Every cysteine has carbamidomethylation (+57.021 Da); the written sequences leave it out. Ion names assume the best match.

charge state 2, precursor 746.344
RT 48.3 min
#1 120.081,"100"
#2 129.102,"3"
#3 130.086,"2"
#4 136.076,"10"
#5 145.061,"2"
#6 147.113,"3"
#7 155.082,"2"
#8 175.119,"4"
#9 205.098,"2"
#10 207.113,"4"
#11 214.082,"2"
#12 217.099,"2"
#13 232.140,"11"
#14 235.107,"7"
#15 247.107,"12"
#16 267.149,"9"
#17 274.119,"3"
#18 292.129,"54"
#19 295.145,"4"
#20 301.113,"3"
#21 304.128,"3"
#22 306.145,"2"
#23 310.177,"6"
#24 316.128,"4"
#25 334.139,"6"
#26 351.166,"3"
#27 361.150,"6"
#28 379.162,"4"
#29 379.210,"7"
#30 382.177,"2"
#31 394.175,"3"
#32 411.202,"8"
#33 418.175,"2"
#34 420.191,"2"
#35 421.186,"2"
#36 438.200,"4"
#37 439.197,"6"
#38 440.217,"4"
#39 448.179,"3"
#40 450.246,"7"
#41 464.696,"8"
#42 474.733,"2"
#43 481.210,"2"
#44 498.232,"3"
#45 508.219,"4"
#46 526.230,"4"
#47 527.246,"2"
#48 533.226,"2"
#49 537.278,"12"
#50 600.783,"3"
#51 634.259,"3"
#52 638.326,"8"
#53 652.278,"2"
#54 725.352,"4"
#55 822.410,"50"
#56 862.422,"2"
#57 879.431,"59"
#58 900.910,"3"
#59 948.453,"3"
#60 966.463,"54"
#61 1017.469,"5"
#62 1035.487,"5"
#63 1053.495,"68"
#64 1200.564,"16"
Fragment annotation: 175.12 is y1+ +R, 232.14 is y2+ +G, 379.21 is y3+ +F, 450.25 is y4+ +A, 537.28 is y5+ +S, 638.33 is y6+ +T, 725.35 is y7+ +S, 822.41 is y8+ +P, 879.43 is y9+ +G, 440.22 is y9++, 966.46 is y10+ +S, 1053.50 is y11+ +S, 527.25 is y11++, 1200.56 is y12+ +F, 600.78 is y12++, 145.06 is b2+ +SG, 292.13 is b3+ +F, 439.20 is b4+ +F, 526.23 is b5+ +S, 948.45 is y10-H2O+, 474.73 is y10-H2O++, 1035.49 is y11-H2O+, 274.12 is b3-H2O+, 421.19 is b4-H2O+, 508.22 is b5-H2O+, 652.28 is b7-H2O+, 411.20 is a4+, 498.23 is a5+, 155.08 is internal-GP, 205.10 is internal-GF, 207.11 is internal-FS-CO, 217.10 is internal-FS-H2O, 235.11 is internal-FS, 267.15 is internal-FF-CO, 295.15 is internal-FF, 306.15 is internal-SAF, 379.16 is internal-FSSG, 382.18 is internal-FFS, 120.08 is immonium F
Hits:
1) SGFFSSGPSTSAFGR (very high, 99%)
Mods: none; Calculated monoisotopic mass: 1490.6790 Da; Intensity explained: 84%; Bonds covered: 13 of 14; Protein: Pleckstrin homology domain-containing family G member 5 (PLEKHG5, O94827); Residues: 251-265; Protein's organism: Homo sapiens

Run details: Sample species: Homo sapiens. MS/MS fragmentation: HCD.